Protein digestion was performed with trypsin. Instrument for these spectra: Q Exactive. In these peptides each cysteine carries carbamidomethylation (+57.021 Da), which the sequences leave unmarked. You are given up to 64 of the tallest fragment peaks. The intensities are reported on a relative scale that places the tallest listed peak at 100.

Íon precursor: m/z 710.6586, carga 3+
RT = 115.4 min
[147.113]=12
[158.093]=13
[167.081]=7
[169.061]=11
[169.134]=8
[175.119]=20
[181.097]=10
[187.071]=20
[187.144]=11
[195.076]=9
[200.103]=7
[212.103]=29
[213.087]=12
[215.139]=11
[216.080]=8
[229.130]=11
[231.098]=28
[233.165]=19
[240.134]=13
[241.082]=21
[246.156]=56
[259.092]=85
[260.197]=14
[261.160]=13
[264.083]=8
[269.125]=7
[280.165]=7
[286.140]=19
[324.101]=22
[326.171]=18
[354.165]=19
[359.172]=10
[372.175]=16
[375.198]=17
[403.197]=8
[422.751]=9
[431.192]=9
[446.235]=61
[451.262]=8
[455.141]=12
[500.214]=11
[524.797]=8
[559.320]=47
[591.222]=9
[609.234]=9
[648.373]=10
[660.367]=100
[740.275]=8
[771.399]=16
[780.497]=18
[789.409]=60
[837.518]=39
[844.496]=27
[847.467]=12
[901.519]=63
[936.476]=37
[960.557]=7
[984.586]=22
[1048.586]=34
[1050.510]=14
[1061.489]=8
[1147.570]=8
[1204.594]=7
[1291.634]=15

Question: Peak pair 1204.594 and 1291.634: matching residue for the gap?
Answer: The interval measures 87.040 and matches serine (S), residue mass 87.032.

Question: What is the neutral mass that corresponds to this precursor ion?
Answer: Subtract 1.00728 from the m/z and multiply the result by 3: 2128.954 Da.

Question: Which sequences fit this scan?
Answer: EGVYCMVSGPNFETIAEAR
P(correct): 99%
Runners-up: none

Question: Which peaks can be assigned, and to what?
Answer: y6+ at 660.367; y4+ at 446.235; y7+ at 789.409; y2+ at 246.156; y5+ at 559.320; y8+ at 936.476; int PN at 212.103; int ET at 231.098; int YC at 324.101; y1+ at 175.119; b2+ at 187.071; b3+ at 286.140; y3+ at 375.198; y7-H2O+ at 771.399; y12+ at 1291.634; y1-NH3+ at 158.093; int ET-H2O at 213.087; int YCM at 455.141; y2-NH3+ at 229.130; int TI at 215.139; int TI-CO at 187.144; b2-H2O+ at 169.061; int PNF at 359.172; b4-H2O+ at 431.192; b5-H2O+ at 591.222; b5+ at 609.234; b6+ at 740.275; y10+ at 1147.570; int GPN at 269.125; y11+ at 1204.594; y5++ at 280.165
Further peaks fit a co-eluting peptide: EEIFGPVM(ox)QILK (2+, m/z 710.38): y1+ at 147.113; b2+ at 259.092; y2+ at 260.197; b3+ at 372.175; y5+ at 648.373; y7+ at 844.496; y8+ at 901.519; y9+ at 1048.586